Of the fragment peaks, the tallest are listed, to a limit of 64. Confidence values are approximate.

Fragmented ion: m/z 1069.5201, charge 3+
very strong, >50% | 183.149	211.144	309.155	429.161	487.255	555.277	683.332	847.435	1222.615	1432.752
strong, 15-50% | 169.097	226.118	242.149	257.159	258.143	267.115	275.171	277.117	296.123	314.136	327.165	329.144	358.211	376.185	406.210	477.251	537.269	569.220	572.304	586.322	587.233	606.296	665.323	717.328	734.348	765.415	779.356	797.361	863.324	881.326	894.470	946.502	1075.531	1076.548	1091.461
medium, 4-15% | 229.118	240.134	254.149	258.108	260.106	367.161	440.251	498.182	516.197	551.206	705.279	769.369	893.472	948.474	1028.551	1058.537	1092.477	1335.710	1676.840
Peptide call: MYPTDDSAPLPAGTLDQPLFEVIQEAMQK at M+1
Conf.: 85%
Could also be: none of these - 15%
PTMs: none
Monoisotopic mass: 3204.5359 Da
Matched intensity: 59%
Cleavages seen: 13 of 28
Measured neutral mass: 3205.538 Da (M+1 peak)
Residues the ladder does not order: M1-A8, P9-L10, P11-Q17, Q28-K29
Assigned peaks: {"226.118": "int(PAG)", "257.159": "y2-18", "258.143": "y2-17", "267.115": "a2", "275.171": "y2", "296.123": "int(PTD-18)", "314.136": "int(PTD)", "327.165": "int(PAGT)", "329.144": "int(QEA)", "358.211": "int(PLF)", "376.185": "int(FEV)", "406.210": "y3", "429.161": "int(PTDD)", "440.251": "int(PAGTL)", "477.251": "y4", "487.255": "int(PLFE)", "555.277": "int(PAGTLD)", "586.322": "int(PLFEV)", "587.233": "int(PTDDSA)", "606.296": "y5", "717.328": "y6-17", "734.348": "y6", "847.435": "y7", "863.324": "b8-18", "881.326": "b8", "946.502": "y8", "1075.531": "y9", "1091.461": "b10", "1222.615": "y10", "1335.710": "y11", "1432.752": "y12"}

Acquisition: The sample was obtained from Homo sapiens. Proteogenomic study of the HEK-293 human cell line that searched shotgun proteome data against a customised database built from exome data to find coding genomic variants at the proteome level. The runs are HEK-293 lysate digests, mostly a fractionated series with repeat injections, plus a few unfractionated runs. Sample details: strain: HEK-293; material: cells. Digestion protease: trypsin. The fragmentation method was HCD.